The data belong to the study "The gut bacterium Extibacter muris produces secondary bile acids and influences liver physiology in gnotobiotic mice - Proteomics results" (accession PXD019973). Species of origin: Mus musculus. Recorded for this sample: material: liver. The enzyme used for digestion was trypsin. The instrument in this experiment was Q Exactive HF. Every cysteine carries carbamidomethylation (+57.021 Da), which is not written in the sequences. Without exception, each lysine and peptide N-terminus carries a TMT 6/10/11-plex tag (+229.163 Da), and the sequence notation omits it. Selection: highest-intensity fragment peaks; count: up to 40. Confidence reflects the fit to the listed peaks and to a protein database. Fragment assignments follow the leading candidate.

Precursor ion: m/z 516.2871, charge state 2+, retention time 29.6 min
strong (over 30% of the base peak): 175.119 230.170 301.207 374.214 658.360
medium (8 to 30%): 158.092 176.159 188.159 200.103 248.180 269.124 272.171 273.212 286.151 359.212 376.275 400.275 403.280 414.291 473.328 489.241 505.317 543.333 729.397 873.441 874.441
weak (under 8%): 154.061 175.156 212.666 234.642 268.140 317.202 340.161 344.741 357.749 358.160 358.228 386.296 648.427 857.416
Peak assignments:
| m/z | ion |
|---|---|
| 175.12 | y1 +R |
| 374.21 | y3 +AQ |
| 489.24 | y4 +D |
| 301.21 | b1 +A |
| 414.29 | b2 +L |
| 543.33 | b3 +E |
| 658.36 | b4 +D |
| 729.40 | b5 +A |
| 158.09 | y1-NH3 |
| 286.15 | y2-NH3 |
| 273.21 | a1 |
| 386.30 | a2 |
| 200.10 | internal AQ |
| 358.16 | internal LED |
| 230.17 | whole tag |
Interpretation: ALEDAQR
Assignment confidence: 0.99
Mods: only the fixed ones
Chemical formula: C40[13C]4H75N12[15N]O15
Mass error: -1.3 ppm
Explained intensity: 65%
Bonds covered: 6 of 6
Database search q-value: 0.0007
From protein: Early endosome antigen 1 (Eea1, Q8BL66)
Protein's organism: Mus musculus
Measured neutral mass: 1030.560 Da